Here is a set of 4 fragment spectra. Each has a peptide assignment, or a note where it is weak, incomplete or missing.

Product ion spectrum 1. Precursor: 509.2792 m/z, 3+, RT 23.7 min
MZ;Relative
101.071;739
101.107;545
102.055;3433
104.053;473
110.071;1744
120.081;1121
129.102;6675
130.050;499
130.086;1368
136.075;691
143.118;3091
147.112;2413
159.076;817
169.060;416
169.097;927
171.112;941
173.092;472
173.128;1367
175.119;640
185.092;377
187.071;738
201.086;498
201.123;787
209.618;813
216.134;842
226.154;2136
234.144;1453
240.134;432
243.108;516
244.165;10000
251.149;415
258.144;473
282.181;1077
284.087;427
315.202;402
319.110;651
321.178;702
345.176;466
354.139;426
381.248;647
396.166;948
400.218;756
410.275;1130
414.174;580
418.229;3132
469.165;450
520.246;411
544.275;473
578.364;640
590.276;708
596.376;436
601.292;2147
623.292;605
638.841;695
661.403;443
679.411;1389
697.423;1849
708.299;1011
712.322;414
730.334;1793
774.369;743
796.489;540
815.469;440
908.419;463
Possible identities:
#1 KPALVSTVEGGQDPK (confidence 99%)
Calculated monoisotopic mass: 1524.8148 Da; Matched intensity: 54%; Protein's organism: Homo sapiens
Marked peaks: {"imm. Q": 101.071, "a1": 101.107, "imm. E": 102.055, "y1-H2O": 129.102, "y1-NH3": 130.086, "y1": 147.112, "b2": 226.154, "int(GGQ)": 243.108, "y2": 244.165, "int(PAL)": 282.181, "int(PALV)": 381.248, "b4": 410.275, "y5": 544.275, "b6-H2O": 578.364, "b6": 596.376, "y6": 601.292, "b7-H2O": 679.411, "b7": 697.423, "y7-H2O": 712.322, "y7": 730.334, "b8": 796.489}

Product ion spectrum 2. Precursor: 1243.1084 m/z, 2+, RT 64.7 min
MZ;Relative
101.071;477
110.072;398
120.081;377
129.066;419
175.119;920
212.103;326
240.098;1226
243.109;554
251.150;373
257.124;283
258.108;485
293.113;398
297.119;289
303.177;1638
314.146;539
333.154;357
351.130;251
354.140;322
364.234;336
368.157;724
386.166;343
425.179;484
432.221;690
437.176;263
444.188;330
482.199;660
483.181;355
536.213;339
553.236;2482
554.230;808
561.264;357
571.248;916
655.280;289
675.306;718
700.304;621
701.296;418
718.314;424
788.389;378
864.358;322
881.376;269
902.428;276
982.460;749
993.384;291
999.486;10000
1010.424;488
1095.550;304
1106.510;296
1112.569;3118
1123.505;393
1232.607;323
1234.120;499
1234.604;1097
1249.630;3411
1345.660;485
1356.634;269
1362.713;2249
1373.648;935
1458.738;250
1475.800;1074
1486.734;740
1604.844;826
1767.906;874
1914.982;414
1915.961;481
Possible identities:
#1 EQQNAFYEILHLPNLNEEQR (confidence 99%)
Calculated monoisotopic mass: 2484.2034 Da; Matched intensity: 90%; Protein's organism: Staphylococcus aureus
Marked peaks: {"imm. Q": 101.071, "imm. H": 110.072, "imm. F": 120.081, "y1": 175.119, "int(PN)": 212.103, "b2-H2O": 240.098, "int(QN)": 243.109, "int(LH)": 251.150, "int(QQ)": 257.124, "b2": 258.108, "int(YE)": 293.113, "y2": 303.177, "int(QNA)": 314.146, "int(NAF)": 333.154, "int(ILH)": 364.234, "b3-H2O": 368.157, "b3": 386.166, "y3": 432.221, "b4-H2O": 482.199, "b4-NH3": 483.181, "b5-H2O": 553.236, "y4": 561.264, "b5": 571.248, "y5": 675.306, "b6-H2O": 700.304, "b6-NH3": 701.296, "b6": 718.314, "y6": 788.389, "b7-NH3": 864.358, "b7": 881.376, "y7": 902.428, "y8-NH3": 982.460, "y8": 999.486, "b8": 1010.424, "y9-NH3": 1095.550, "y9": 1112.569, "b9": 1123.505, "y10-NH3": 1232.607, "precursor-NH3 2+": 1234.604, "y10": 1249.630, "a11": 1345.660, "b11-NH3": 1356.634, "y11": 1362.713, "b11": 1373.648, "a12": 1458.738, "y12": 1475.800, "b12": 1486.734, "y13": 1604.844, "y14": 1767.906, "y15": 1914.982}

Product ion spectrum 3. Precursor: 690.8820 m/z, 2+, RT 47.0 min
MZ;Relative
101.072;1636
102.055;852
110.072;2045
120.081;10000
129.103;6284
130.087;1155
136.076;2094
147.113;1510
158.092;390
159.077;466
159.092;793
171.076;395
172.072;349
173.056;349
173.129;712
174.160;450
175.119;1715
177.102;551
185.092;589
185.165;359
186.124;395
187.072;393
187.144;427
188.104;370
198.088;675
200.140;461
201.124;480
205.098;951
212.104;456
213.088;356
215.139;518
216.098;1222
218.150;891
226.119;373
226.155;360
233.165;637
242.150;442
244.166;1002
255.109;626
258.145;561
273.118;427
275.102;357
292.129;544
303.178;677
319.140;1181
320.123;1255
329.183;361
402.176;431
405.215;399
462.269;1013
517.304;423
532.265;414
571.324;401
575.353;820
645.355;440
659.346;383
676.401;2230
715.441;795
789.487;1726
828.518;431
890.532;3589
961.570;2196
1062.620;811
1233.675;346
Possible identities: no peptide assigned

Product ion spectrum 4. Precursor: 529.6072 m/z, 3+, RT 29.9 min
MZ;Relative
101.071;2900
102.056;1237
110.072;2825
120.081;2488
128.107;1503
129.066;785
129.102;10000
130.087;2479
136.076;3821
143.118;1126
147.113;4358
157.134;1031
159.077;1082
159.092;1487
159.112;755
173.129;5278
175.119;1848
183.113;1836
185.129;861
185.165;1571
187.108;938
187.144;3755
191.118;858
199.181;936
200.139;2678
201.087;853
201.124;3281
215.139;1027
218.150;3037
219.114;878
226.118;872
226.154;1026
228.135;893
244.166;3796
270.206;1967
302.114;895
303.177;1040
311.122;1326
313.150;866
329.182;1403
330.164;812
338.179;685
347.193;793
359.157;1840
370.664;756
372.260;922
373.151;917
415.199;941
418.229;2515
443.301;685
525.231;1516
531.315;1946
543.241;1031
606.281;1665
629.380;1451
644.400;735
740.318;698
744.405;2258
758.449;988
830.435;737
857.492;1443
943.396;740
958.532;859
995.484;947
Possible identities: not identified

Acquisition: Organism of origin: Homo sapiens. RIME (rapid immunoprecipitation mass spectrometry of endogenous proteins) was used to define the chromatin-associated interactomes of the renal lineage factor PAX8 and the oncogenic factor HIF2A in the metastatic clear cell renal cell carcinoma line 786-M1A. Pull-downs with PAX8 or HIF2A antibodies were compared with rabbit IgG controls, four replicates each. For digestion, trypsin was used. MS2 spectra: HCD, acquired on Q Exactive.